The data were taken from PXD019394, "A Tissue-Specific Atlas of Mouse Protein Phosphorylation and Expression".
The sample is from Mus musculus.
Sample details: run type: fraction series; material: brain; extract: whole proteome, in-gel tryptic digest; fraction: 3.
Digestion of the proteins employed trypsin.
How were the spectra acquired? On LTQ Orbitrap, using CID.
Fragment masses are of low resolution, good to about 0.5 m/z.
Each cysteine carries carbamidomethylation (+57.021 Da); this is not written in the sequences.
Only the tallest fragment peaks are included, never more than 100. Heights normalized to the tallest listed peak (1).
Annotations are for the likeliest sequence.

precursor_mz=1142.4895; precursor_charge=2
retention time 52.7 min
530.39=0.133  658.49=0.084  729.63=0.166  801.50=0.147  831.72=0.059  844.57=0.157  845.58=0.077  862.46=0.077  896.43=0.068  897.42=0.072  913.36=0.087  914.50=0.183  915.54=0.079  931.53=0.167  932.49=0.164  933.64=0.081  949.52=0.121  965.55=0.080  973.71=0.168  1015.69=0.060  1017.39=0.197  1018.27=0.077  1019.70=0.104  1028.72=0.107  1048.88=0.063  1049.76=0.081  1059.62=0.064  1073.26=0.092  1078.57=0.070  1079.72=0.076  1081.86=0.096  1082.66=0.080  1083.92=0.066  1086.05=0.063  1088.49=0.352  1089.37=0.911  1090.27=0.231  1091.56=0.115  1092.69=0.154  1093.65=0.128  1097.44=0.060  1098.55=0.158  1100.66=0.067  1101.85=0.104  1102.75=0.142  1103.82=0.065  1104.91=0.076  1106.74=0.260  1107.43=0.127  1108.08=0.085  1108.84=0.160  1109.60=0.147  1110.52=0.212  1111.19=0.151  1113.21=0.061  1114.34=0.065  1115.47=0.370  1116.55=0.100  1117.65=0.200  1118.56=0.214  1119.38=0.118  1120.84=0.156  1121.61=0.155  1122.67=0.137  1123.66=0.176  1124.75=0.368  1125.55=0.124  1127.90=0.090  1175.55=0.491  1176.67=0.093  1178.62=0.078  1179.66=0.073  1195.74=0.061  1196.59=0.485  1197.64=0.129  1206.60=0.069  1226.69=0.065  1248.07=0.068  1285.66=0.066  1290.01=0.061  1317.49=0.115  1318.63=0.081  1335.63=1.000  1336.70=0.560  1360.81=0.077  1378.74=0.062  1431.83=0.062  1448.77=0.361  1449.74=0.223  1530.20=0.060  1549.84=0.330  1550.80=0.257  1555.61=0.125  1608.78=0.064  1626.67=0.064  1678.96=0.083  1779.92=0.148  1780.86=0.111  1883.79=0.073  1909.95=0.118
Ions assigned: 530.39 = y4+ | 658.49 = y5+ +Q | 729.63 = y6+ +A | 844.57 = y7+ +D | 973.71 = y8+ +E | 1088.49 = y9+ +D | 1175.55 = y10+ +S | 1335.63 = y11+ +C | 1448.77 = y12+ +L | 1549.84 = y13+ +T | 1678.96 = y14+ +E | 1779.92 = y15+ +T | 1028.72 = y17++ +M[Oxidation]E | 949.52 = b8+ | 1196.59 = b10+ +CS | 1555.61 = b13+ +DED | 1626.67 = b14+ +A | 1883.79 = b16+ +QE | 1431.83 = y12-NH3+ | 931.53 = b8-H2O+ | 1091.56 = b9-H2O+ | 1178.62 = b10-H2O+ | 1608.78 = b14-H2O+ | 845.58 = y7+ 13C | 1176.67 = y10+ 13C | 1197.64 = b10+ 13C | 1336.70 = y11+ 13C | 1449.74 = y12+ 13C | 1550.80 = y13+ 13C | 1780.86 = y15+ 13C
Top candidate: NNM[Oxidation]ETETLCSDEDAQELLR (confidence 0.99)
Modified residues: oxidation on M3 | Precursor mass error: +0.6 ppm | Backbone bonds with an ion: 14 of 18 | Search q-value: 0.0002 | Organism: Mus musculus | Observed mass: 2282.964 Da